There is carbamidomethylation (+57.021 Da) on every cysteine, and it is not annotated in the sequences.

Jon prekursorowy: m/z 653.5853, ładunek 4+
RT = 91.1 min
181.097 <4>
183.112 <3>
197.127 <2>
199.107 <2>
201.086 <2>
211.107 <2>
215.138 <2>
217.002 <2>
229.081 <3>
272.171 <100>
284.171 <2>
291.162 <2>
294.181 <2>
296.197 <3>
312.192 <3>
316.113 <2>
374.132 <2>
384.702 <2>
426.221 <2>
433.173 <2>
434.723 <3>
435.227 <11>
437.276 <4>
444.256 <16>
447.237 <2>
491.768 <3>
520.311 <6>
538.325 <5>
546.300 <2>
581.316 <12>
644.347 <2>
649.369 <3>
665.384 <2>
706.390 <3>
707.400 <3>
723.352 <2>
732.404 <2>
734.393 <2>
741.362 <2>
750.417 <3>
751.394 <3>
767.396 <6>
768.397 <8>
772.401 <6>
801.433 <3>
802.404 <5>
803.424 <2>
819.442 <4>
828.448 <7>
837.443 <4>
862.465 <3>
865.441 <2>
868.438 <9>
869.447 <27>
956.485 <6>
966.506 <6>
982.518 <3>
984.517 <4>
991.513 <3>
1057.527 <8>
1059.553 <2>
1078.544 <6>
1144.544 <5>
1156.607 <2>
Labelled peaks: 284.171 = y2, 294.181 = internal-PTL-H2O, 312.192 = internal-PTL, 426.221 = y7-H2O^2, 435.227 = y7^2, 447.237 = y3, 546.300 = y4, 649.369 = b6, 732.404 = b7-H2O, 734.393 = y13^2, 750.417 = b7, 772.401 = y6, 819.442 = b8-H2O, 837.443 = b8, 869.447 = y7, 956.485 = y8, 966.506 = b9-H2O, 984.517 = b9, 1057.527 = y9, 1144.544 = b10, 1156.607 = y10
Proposed sequence: (ac)-LLSHGVTSFCPTLVTSPPEVYHK (medium, 75%)
Measured neutral mass: 2610.312 Da

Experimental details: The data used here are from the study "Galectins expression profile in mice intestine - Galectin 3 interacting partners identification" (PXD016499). Species of origin: Mus musculus. Recorded for this sample: strain: C57BL/6; material: jejunum enterocytes. The protein sample was treated with trypsin for digestion. Frag. method: HCD.